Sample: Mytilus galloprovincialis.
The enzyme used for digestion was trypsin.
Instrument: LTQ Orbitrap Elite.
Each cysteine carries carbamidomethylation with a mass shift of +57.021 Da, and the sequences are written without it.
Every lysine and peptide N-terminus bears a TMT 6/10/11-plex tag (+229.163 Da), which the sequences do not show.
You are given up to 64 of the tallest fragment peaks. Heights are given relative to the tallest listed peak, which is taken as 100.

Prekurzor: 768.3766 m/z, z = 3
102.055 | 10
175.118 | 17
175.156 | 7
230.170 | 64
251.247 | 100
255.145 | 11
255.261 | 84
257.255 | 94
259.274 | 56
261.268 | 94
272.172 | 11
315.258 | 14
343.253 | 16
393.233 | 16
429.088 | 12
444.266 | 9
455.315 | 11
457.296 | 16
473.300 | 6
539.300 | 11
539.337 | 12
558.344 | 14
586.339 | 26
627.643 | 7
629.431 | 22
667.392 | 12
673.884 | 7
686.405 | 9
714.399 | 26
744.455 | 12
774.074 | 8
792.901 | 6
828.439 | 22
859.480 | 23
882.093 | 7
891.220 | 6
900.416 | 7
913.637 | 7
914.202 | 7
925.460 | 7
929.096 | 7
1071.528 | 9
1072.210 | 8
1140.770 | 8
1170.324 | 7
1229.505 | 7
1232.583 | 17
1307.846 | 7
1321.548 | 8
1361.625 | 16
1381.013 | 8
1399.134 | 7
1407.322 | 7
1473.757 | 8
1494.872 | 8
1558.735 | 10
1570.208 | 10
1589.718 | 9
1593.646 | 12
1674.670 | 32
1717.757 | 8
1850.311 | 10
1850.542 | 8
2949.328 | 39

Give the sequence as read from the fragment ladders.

The neutral mass is 2302.108 Da for the 3+ precursor at m/z 768.3766.

y series, C-terminal residue first, counted from water plus a proton (19.018):
y1 175.118: +156.100 = R
y2 272.172: +97.054 = P
y3 629.431: +357.259 = K(+229.16)
y4 744.455: +115.024 = D
y5 859.480: +115.025 = D
y(n) 1232.583: +373.103 = an unread stretch
y(n) 1361.625: +129.042 = E
y(n) 1589.718: +228.093 = tentatively D + L/I, or E + V, or M + P, or N + N, order unknown
y(n) 1717.757: +128.039 = Q
Going from the last y ion to the whole peptide (MH+): 585.36 = an unread stretch

b series (read from the N-terminus; start 1.007, a proton):
b1 343.253: +342.246 = L/I with the terminal +229.16
b2 457.296: +114.043 = N
b3 586.339: +129.043 = E
b4 714.399: +128.060 = Q
b5 828.439: +114.040 = N
b7 1071.528: +243.089 = tentatively D + Q, or E + N, or G + W, order unknown

Joining the ladders at b 828.439 and y 1361.625: 114.06 = N

So far the sequence reads LNEQNNE[373.103]DDKPR, with masses in place of the unread parts. Mass does not tell L from I, so L stands for either.

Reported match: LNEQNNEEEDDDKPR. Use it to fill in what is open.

Gap 373.103 -> EED (373.112)
Calculated mass 2302.108 Da; observed 2302.108 Da.

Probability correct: 0.99
Peak annotations: 102.055 E immonium | 175.118 y1 | 230.170 tag ion | 255.145 y2-NH3 | 272.172 y2 | 315.258 a1 | 343.253 b1 | 457.296 b2 | 558.344 a3 | 586.339 b3 | 629.431 y3 | 686.405 a4 | 714.399 b4 | 744.455 y4 | 828.439 b5 | 859.480 y5 | 925.460 b6-NH3 | 1071.528 b7 | 1232.583 y8 | 1361.625 y9 | 1589.718 y11 | 1674.670 b12 | 1717.757 y12